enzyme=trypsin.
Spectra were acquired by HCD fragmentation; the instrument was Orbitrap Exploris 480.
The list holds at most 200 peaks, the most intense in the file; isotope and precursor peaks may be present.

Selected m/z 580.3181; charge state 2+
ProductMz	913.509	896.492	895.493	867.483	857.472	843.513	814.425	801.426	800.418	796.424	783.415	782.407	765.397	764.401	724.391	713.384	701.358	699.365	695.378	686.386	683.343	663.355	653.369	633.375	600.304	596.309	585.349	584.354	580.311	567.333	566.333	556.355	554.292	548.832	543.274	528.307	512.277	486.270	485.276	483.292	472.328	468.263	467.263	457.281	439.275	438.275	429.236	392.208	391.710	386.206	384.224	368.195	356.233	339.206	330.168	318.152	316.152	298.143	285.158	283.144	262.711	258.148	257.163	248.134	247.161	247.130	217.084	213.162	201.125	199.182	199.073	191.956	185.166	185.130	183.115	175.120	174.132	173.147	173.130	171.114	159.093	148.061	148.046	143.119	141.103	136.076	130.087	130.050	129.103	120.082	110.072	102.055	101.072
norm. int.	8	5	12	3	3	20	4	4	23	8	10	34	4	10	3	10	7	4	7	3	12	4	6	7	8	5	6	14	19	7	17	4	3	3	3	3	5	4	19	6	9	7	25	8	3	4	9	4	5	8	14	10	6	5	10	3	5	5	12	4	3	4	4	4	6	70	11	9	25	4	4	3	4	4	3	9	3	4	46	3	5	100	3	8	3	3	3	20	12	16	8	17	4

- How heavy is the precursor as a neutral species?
  By the relation M = (m/z − 1.00728) × 2, M is 1158.622 Da.

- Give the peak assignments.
  y1 148.06, y2 247.13, b2 201.13, b3 258.15, b5 386.21, b6 485.28, b9 800.42, b10 913.51, y1-H2O 130.05, b2-H2O 183.12, b5-H2O 368.20, b6-H2O 467.26, b7-H2O 566.33, b8-H2O 653.37, b9-H2O 782.41, b10-H2O 895.49, a2 173.13, a6 457.28, internal-IV-CO 185.17, internal-SE-H2O 199.07, internal-IV 213.16, internal-SE 217.08, internal-VGAG 285.16, internal-VSE-H2O 298.14, internal-VSE 316.15, internal-SEI 330.17, internal-VSEI 429.24, Imm-E 102.06, a2 M+1 174.13, y2 M+1 248.13, b6-H2O M+1 468.26, b7-H2O M+1 567.33, b9-H2O M+1 783.42, b9 M+1 801.43, b10-H2O M+1 896.49

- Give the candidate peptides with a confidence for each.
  {"TVGAGVVSEIVE": 0.99}

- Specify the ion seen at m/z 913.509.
  The ion b10 accounts for m/z 913.509: the first 10 residues (TVGAGVVSEI), charge 1+.